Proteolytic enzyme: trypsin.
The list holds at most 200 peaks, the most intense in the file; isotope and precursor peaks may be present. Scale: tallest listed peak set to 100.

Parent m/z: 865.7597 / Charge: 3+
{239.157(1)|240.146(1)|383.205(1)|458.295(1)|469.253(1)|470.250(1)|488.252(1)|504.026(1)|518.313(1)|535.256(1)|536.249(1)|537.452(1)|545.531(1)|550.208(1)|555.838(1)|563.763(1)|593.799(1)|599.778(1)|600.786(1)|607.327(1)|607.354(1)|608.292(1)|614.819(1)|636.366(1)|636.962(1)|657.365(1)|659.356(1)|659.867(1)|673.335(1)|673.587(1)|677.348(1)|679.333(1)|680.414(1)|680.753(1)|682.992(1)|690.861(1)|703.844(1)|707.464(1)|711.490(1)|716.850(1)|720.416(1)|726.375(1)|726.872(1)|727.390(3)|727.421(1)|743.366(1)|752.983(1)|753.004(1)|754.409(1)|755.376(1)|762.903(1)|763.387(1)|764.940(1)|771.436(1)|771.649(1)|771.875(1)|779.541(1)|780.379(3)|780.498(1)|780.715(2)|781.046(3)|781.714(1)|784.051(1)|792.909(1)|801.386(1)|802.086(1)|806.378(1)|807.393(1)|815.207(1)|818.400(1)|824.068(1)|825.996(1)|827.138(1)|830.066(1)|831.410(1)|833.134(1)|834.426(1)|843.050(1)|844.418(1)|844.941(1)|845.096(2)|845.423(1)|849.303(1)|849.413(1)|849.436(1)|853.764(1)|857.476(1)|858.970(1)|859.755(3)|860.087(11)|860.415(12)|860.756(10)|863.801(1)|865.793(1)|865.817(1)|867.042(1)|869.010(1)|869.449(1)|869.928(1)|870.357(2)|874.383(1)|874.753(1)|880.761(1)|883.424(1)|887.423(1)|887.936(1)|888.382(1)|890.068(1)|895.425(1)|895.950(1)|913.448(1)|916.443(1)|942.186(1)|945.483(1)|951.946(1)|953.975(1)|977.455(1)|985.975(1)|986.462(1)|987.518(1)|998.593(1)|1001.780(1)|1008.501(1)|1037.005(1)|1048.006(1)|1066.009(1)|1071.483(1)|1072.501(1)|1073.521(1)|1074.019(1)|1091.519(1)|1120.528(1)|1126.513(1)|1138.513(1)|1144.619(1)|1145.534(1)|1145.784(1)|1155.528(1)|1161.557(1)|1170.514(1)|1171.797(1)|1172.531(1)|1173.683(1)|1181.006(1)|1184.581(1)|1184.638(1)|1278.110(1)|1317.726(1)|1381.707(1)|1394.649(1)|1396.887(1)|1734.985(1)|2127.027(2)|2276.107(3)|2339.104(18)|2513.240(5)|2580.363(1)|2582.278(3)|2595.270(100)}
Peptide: QKPDGVFQEDAPVIHQEM[+15.9949]IGGQR
How sure: uncertain, 60%
Next best: something unlisted (uncertain, 40%)
Fragment matches: 2339.104 y21, 860.415 precursor-NH3^3 iso1, 860.087 precursor-NH3^3, 860.756 precursor-NH3^3 iso2, 859.755 precursor-H2O^3, 2276.107 b21-NH3, 2127.027 y19, 1071.483 y9, 806.378 y7, 536.249 y9^2, 726.872 y13^2 iso1, 1138.513 b21-NH3^2, 690.861 y12^2, 844.418 precursor-CH4SO^3, 726.375 y13^2, 1161.557 y21-NH3^2, 895.425 b16^2, 599.778 b11-NH3^2, 755.376 b7-NH3, 953.975 y17-CH4SO^2, 985.975 y17^2, 1184.581 y10, 607.327 b6-H2O, 563.763 b10-H2O^2, 977.455 y17-NH3^2, 1126.513 b10-H2O, 608.292 b11^2, 883.424 b8-NH3, 677.348 y6, 1394.649 b13-NH3, 831.410 b15^2